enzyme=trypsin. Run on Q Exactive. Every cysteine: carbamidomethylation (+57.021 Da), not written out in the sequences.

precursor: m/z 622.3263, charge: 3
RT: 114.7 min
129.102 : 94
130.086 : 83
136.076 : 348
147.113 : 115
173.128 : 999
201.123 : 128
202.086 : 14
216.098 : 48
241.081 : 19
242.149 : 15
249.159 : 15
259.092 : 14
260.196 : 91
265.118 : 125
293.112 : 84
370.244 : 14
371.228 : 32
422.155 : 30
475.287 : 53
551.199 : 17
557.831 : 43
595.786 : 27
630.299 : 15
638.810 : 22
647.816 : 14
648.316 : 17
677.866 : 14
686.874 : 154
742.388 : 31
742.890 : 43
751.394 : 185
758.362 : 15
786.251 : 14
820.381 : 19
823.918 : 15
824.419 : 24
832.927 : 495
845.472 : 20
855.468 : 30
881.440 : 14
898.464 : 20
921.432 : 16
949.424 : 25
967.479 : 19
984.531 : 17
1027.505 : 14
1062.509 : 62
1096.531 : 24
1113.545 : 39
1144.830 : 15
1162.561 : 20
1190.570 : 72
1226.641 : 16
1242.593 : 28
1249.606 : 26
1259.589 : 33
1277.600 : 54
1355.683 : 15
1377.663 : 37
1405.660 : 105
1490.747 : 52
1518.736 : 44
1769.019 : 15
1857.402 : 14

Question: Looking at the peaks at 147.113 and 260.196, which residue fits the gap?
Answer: The spacing of 113.083 matches leucine or isoleucine (L/I), whose residue mass is 113.084.

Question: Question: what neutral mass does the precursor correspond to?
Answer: 1863.957 Da = 3 × (m/z − 1.00728).

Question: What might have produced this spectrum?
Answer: SIYEEELRELQSQIK
Confidence: 0.98

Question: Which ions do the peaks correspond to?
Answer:
- 147.11: y1
- 260.20: y2
- 475.29: y4
- 845.47: y7
- 557.83: y9(2+)
- 686.87: y11(2+)
- 751.39: y12(2+)
- 832.93: y13(2+)
- 201.12: b2
- 129.10: y1-H2O
- 130.09: y1-NH3
- 370.24: y3-H2O
- 371.23: y3-NH3
- 677.87: y11-H2O(2+)
- 742.39: y12-H2O(2+)
- 823.92: y13-H2O(2+)
- 824.42: y13-NH3(2+)
- 173.13: a2
- 216.10: int(QS)
- 241.08: int(EE-H2O)
- 242.15: int(LQ)
- 259.09: int(EE)
- 265.12: int(YE-CO)
- 293.11: int(YE)
- 422.16: int(YEE)
- 551.20: int(YEEE)
- 136.08: immonium Y
- 742.89: y12-H2O(2+) M+1

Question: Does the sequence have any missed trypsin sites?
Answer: Missed sites: 1, after R8.